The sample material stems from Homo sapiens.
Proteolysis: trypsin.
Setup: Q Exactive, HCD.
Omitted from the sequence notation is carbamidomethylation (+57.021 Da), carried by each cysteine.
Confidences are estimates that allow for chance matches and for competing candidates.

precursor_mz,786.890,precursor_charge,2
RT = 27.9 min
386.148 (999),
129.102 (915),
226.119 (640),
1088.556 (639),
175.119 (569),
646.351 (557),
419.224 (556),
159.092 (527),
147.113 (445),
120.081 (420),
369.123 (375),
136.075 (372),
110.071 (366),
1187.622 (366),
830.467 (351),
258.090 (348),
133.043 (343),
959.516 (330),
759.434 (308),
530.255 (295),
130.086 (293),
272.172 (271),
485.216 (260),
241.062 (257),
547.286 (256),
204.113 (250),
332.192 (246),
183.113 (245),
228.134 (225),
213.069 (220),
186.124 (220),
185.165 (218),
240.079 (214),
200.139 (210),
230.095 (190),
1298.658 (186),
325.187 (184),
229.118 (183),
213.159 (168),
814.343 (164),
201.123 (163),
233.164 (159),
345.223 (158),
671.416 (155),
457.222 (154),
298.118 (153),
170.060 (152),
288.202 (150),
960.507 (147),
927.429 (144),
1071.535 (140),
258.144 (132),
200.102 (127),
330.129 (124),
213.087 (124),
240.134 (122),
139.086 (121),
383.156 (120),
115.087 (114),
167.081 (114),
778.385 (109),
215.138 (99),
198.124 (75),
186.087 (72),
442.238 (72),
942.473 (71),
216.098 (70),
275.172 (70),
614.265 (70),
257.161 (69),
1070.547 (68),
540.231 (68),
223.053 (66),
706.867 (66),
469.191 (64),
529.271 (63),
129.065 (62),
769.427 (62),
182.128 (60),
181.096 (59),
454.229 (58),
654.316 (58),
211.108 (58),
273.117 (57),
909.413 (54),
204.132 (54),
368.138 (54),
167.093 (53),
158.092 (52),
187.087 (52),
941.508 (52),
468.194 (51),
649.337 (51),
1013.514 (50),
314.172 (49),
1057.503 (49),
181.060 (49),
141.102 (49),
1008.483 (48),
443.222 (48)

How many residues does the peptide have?
The peptide has 14 residues.

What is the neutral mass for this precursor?
1571.765 Da; that is (m/z − 1.00728) times 2.

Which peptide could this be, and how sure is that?
CPQVEEAIVQSGQK (0.99)

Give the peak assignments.
b3 at 386.148 | y1-H2O at 129.102 | PQ internal at 226.119 | y10 at 1088.556 | y6 at 646.351 | y4 at 419.224 | y1 at 147.113 | b3-NH3 at 369.123 | y11 at 1187.622 | y8 at 830.467 | b2 at 258.090 | a1 at 133.043 | y9 at 959.516 | y7 at 759.434 | y5-NH3 at 530.255 | y1-NH3 at 130.086 | b4 at 485.216 | y5 at 547.286 | y3 at 332.192 | QV internal at 228.134 | IV-CO internal at 185.165 | b2-H2O at 240.079 | QV-CO internal at 200.139 | a2 at 230.095 | y12-NH3 at 1298.658 | PQV internal at 325.187 | VE internal at 229.118 | IV internal at 213.159 | b7 at 814.343 | VE-CO internal at 201.123 | a4 at 457.222 | b8 at 927.429 | y10-NH3 at 1071.535 | y2-NH3 at 258.144 | EEA internal at 330.129 | PQ-CO internal at 198.124 | GQ internal at 186.087 | QS internal at 216.098 | y2 at 275.172 | b5 at 614.265 | y2-H2O at 257.161 | y10-H2O at 1070.547 | y13++ at 706.867 | y5-H2O at 529.271 | PQVE internal at 454.229 | VE-H2O internal at 211.108 | QSG internal at 273.117 | b8-H2O at 909.413 | b3-H2O at 368.138 | GQ-CO internal at 158.092 | y9-H2O at 941.508 | b4-NH3 at 468.194 | y12-H2O++ at 649.337 | EAI internal at 314.172 | b9-H2O at 1008.483